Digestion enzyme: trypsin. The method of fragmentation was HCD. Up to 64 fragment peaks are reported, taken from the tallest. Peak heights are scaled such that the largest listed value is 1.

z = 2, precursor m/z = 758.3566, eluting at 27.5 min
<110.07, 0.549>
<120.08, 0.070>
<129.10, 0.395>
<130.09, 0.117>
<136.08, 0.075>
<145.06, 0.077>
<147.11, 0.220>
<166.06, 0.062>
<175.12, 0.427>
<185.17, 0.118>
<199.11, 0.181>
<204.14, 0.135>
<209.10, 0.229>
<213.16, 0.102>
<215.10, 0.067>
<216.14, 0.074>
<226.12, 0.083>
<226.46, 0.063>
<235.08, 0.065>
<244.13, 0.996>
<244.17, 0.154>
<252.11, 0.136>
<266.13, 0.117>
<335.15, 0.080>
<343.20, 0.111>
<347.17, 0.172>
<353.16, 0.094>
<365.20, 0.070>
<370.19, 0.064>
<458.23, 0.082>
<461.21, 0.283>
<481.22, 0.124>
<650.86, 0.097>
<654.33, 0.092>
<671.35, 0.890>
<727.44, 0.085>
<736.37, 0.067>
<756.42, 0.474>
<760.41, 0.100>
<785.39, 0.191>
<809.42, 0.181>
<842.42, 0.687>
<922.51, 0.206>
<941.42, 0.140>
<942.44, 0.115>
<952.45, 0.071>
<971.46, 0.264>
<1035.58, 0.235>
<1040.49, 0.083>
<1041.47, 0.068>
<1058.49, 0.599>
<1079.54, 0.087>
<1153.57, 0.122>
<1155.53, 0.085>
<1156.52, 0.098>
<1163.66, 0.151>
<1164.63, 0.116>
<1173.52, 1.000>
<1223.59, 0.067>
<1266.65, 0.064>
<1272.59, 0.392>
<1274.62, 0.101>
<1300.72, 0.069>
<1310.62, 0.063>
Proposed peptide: SGVVDSEGNPINGDR
Conf.: confident
Alternative assignments: none
Modified residues: none
Molecular formula: C60H98N20O26
Calculated mass: 1514.6961 Da
Intensity explained: 52%
Cleavages seen: 11 of 14
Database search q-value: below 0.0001
Measured neutral mass: 1514.699 Da
Annotation:
- y1, 175.12
- y3, 347.17
- y4, 461.21
- y6, 671.35
- y7, 785.39
- y8, 842.42
- y9, 971.46
- y10, 1058.49
- y11, 1173.52
- y12, 1272.59
- b2, 145.06
- b3, 244.13
- b4, 343.20
- b5, 458.23
- y6-NH3, 654.33
- y10-NH3, 1041.47
- b3-H2O, 226.12
- a3, 216.14
- internal VD, 215.10